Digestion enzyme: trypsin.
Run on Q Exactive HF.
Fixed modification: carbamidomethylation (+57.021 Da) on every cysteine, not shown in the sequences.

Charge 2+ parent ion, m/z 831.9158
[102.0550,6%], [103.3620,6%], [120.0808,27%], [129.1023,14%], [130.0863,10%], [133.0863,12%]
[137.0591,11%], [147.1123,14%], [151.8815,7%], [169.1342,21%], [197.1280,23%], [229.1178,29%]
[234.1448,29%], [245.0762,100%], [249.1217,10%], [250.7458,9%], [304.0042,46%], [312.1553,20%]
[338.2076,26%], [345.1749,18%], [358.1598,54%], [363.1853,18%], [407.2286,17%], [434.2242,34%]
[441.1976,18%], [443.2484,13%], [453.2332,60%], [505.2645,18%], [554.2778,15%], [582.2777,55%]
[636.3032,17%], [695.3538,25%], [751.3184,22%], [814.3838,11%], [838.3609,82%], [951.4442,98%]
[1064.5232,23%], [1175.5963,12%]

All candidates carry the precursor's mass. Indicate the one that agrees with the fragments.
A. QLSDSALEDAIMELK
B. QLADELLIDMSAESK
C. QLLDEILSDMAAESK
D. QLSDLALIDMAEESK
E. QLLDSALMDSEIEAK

Best fit: C

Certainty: 0.99
Labelled peaks: 245.08 [int(DE)]; 951.44 [y9+]; 838.36 [y8+]; 453.23 [b4-NH3+]; 582.28 [b5-NH3+]; 358.16 [int(LDE)]; 434.22 [y4+]; 229.12 [int(LD)]; 234.14 [y2+]; 338.21 [b3-NH3+]; 695.35 [b6-NH3+]; 1064.52 [y10+]; 751.32 [y7+]; 345.17 [y3-H2O+]; 363.19 [y3+]; 505.26 [y5+]; 636.30 [y6+]; 129.10 [y1-H2O+]; 147.11 [y1+]; 443.25 [int(EILS)]; 130.09 [y1-NH3+]; 102.06 [imm(E)]